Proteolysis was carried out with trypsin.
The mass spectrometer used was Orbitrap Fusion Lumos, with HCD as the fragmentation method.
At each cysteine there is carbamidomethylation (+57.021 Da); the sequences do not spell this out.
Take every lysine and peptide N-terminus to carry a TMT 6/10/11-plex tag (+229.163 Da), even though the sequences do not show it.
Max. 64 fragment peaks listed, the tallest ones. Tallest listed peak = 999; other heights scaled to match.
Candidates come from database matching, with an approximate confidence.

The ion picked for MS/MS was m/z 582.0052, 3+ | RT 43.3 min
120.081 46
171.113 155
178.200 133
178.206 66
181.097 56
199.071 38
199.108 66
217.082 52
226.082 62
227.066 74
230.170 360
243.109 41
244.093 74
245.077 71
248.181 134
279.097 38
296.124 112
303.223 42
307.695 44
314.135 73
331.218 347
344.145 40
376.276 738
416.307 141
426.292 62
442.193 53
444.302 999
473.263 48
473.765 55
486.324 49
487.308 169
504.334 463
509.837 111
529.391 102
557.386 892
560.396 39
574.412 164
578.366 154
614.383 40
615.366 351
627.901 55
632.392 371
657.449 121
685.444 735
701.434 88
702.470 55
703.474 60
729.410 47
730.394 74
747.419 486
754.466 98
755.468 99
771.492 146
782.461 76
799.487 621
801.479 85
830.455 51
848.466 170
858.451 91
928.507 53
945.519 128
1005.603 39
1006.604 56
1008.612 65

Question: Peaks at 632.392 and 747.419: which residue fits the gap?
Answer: Difference 115.027, in line with aspartate (D) (residue mass 115.027).

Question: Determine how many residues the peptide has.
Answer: Residues: 11.

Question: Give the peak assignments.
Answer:
mz,ion
376.28,y1 +K
504.33,y2 +Q
632.39,y3 +Q
747.42,y4 +D
848.47,y5 +T
945.52,y6 +P
473.26,y6^2+
331.22,b1 +T
444.30,b2 +I
557.39,b3 +I
685.44,b4 +Q
799.49,b5 +N
486.32,y2-18
487.31,y2-17
614.38,y3-18
615.37,y3-17
729.41,y4-18
730.39,y4-17
830.46,y5-18
426.29,b2-18
782.46,b5-17
303.22,a1
416.31,a2
529.39,a3
657.45,a4
771.49,a5
171.11,internal PT-28
181.10,internal PT-18
199.07,internal TD-18
199.11,internal PT
217.08,internal TD
243.11,internal QN
244.09,internal DQ
296.12,internal PTD-18
314.14,internal PTD
442.19,internal PTDQ
230.17,cleaved tag
473.77,y6^2+ iso1

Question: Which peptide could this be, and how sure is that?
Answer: TIIQNPTDQQK (confidence 0.99)

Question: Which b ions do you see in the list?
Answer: b1, b2, b3, b4 and b5.

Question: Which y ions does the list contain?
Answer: y1, y2, y3, y4, y5 and y6.